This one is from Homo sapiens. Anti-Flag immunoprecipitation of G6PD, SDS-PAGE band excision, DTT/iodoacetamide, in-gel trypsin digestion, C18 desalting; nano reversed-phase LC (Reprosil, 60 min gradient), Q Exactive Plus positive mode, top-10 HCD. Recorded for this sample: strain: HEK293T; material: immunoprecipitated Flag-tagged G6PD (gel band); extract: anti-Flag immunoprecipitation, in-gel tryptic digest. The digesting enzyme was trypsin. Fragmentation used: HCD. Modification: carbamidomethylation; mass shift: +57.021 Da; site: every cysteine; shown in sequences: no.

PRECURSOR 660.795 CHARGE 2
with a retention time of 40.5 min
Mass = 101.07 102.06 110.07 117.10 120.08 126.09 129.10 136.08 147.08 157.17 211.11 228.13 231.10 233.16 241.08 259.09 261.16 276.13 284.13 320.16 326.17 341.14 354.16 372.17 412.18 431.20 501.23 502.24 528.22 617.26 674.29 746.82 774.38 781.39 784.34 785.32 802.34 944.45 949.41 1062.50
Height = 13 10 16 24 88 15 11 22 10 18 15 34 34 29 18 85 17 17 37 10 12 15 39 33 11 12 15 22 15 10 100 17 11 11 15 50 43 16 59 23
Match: EELFQGDAFHQ [0.99]
PTMs: none; Formula: C59H81N15O20; Monoisotopic mass: 1319.5782 Da; Bonds covered: 9 of 10; Cleavage: one end was not made by the enzyme; Order not fixed by the main ion series: none
Ion assignments:
101.07 imm. Q
102.06 a1
110.07 imm. H
120.08 imm. F
147.08 y1
231.10 a2
233.16 internal LF-CO
241.08 b2-H2O
259.09 b2
261.16 internal LF
276.13 internal FQ
284.13 y2
354.16 b3-H2O
372.17 b3
431.20 y3
501.23 b4-H2O
502.24 y4
617.26 y5
674.29 y6
784.34 y7-H2O
785.32 y7-NH3
802.34 y7
949.41 y8
1062.50 y9